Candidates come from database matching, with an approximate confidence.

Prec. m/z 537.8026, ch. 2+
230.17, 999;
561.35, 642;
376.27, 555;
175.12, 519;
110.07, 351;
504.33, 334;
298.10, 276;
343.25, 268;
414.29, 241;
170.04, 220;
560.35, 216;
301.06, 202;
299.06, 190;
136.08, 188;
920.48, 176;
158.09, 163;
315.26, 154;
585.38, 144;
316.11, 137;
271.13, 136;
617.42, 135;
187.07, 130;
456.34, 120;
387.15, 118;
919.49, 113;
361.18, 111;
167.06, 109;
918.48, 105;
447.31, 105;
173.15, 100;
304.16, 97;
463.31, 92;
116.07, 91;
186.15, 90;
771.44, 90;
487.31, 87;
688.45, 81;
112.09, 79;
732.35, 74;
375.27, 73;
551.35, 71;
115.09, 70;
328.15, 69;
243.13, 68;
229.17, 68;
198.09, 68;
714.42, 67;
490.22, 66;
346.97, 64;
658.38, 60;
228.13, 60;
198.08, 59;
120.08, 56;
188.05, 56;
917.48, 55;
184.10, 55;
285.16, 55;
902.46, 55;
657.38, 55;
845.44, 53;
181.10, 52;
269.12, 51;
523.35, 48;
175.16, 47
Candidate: [+229.1629]-LLEEGER [0.99]
Calculated mass: 1073.5920 Da | Share of listed intensity explained: 31% | Bond coverage: 6 of 6 | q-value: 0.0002 | From protein: GRIP and coiled-coil domain-containing protein 1 (GCC1, Q96CN9) | Location: 688-694 | Neutral mass: 1073.591 Da | Residues whose order the peaks leave open: none
What each peak is:
230.17, 999 [whole tag];
561.35, 642 [?];
376.27, 555 [?];
175.12, 519 [y1];
110.07, 351 [?];
504.33, 334 [?];
298.10, 276 [?];
343.25, 268 [b1];
414.29, 241 [?];
170.04, 220 [?];
560.35, 216 [?];
301.06, 202 [?];
299.06, 190 [?];
136.08, 188 [?];
920.48, 176 [?];
158.09, 163 [y1-NH3];
315.26, 154 [a1];
585.38, 144 [b3];
316.11, 137 [?];
271.13, 136 [?];
617.42, 135 [?];
187.07, 130 [?];
456.34, 120 [b2];
387.15, 118 [?];
919.49, 113 [?];
361.18, 111 [y3];
167.06, 109 [?];
918.48, 105 [?];
447.31, 105 [?];
173.15, 100 [?];
304.16, 97 [y2];
463.31, 92 [?];
116.07, 91 [?];
186.15, 90 [?];
771.44, 90 [b5];
487.31, 87 [?];
688.45, 81 [?];
112.09, 79 [R-NH3 immonium];
732.35, 74 [y6];
375.27, 73 [?];
551.35, 71 [?];
115.09, 70 [?];
328.15, 69 [?];
243.13, 68 [?];
229.17, 68 [?];
198.09, 68 [?];
714.42, 67 [b4];
490.22, 66 [y4];
346.97, 64 [?];
658.38, 60 [?];
228.13, 60 [?];
198.08, 59 [?];
120.08, 56 [?];
188.05, 56 [?];
917.48, 55 [?];
184.10, 55 [?];
285.16, 55 [?];
902.46, 55 [?];
657.38, 55 [?];
845.44, 53 [?];
181.10, 52 [?];
269.12, 51 [?];
523.35, 48 [?];
175.16, 47 [?]

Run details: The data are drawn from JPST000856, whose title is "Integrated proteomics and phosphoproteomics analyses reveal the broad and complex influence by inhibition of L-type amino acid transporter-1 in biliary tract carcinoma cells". The sample originates from Homo sapiens. Four biliary tract cancer cell lines were treated with the LAT1-specific inhibitor JPH203 to examine changes in protein expression and phosphorylation signalling. Treated and control samples of each cell line were labelled with tandem mass tags and analysed as whole proteome and as IMAC-enriched phosphoproteome, each labelled set split into several fractions. Protein cleavage by trypsin. MS/MS acquired on Q Exactive.